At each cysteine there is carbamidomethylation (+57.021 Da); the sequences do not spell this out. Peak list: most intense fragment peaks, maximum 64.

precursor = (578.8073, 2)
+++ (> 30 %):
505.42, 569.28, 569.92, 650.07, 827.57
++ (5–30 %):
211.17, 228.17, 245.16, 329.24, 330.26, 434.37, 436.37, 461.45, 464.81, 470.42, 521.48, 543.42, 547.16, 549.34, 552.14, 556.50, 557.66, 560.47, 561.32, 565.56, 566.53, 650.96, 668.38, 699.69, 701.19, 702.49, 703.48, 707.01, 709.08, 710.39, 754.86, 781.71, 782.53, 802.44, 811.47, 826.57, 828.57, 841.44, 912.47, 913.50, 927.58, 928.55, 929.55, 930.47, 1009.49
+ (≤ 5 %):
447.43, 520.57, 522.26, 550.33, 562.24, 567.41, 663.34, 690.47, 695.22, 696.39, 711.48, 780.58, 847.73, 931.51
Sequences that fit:
* FPAMYLTSVK	almost certain
Mods: none
Formula: C55H85N11O14S
Share of listed intensity explained: 27%
Precursor neutral mass: 1155.600 Da
Identified fragments:
228.17	y2-H2O+
245.16	b2+
434.37	y4+
505.42	y9++
547.16	y5+
569.92	p-H2O++
710.39	y6+
711.48	y6+ isotope
841.44	y7+
912.47	y8+
913.50	y8+ isotope
1009.49	y9+

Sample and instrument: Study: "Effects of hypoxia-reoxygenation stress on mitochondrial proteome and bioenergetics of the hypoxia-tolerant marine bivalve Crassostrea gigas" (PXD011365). organism=Magallana gigas. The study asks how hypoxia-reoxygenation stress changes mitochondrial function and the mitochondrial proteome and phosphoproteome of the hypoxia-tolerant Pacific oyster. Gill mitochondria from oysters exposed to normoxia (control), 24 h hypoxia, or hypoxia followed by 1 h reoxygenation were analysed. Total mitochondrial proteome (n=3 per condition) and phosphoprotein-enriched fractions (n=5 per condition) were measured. Sample details: material: gill mitochondria; extract: phosphoprotein-enriched mitochondrial proteins. Protein cleavage by trypsin. Fragment m/z values are accurate only to about 0.5.